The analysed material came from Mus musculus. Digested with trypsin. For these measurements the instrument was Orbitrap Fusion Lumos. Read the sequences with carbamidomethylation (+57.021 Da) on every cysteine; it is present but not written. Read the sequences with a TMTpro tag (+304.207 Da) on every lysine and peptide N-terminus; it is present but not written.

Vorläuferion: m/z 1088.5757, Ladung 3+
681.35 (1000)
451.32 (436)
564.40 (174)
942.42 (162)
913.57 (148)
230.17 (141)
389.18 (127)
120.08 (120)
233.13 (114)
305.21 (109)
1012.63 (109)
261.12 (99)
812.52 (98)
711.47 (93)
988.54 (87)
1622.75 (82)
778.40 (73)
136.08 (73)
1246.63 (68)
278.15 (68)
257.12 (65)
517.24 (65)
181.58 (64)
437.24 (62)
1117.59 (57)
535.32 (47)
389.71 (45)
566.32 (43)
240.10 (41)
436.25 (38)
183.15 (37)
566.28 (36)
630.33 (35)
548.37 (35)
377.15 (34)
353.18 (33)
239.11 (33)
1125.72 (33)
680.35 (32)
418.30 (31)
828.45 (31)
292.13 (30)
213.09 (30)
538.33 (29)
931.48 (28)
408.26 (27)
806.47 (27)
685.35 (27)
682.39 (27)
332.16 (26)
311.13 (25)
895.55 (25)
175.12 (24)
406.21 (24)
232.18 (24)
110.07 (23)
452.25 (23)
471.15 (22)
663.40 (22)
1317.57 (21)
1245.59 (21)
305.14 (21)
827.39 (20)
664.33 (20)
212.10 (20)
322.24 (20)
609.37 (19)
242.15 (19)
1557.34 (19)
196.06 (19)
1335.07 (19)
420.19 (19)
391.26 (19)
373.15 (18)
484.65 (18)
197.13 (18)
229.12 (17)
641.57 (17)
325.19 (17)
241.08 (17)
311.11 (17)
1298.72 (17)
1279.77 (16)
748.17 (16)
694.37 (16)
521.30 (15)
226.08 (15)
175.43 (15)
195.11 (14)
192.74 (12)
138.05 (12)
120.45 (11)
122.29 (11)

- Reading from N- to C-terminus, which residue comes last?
  That is lysine (K).

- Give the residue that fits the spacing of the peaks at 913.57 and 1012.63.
  Between the peaks lies a gap of 99.06, matching valine (V), for which the residue mass is 99.07.

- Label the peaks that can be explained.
  m/z 451.32: y1 +K
m/z 564.40: y2 +I
m/z 711.47: y3 +F
m/z 812.52: y4 +T
m/z 913.57: y5 +T
m/z 1012.63: y6 +V
m/z 1125.72: y7 +L
m/z 566.32: b2 +NF
m/z 681.35: b3 +D
m/z 778.40: b4 +P
m/z 988.54: b6 +PI
m/z 1117.59: b7 +E
m/z 1246.63: b8 +E
m/z 1622.75: b11 +FND
m/z 895.55: y5-H2O
m/z 664.33: b3-NH3
m/z 391.26: a1
m/z 538.33: a2
m/z 195.11: int. PP
m/z 213.09: int. DP
m/z 233.13: int. PY-CO
m/z 242.15: int. QL
m/z 257.12: int. QQ
m/z 261.12: int. PY
m/z 292.13: int. YQ
m/z 377.15: int. FND
m/z 389.18: int. PYQ
m/z 420.19: int. YQQ
m/z 437.24: int. PPIE
m/z 517.24: int. PYQQ
m/z 566.28: int. PPIEE
m/z 630.33: int. PYQQL
m/z 120.08: Imm-F
m/z 136.08: Imm-Y
m/z 305.21: cleaved tag

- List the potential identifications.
  NFDPPIEEFNDPYQQLVTTFIK
Match probability: 99%

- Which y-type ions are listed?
  y1, y2, y3, y4, y5, y6 and y7.

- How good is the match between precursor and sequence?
  The deviation from the calculated m/z of 1088.5755 is +0.2 ppm.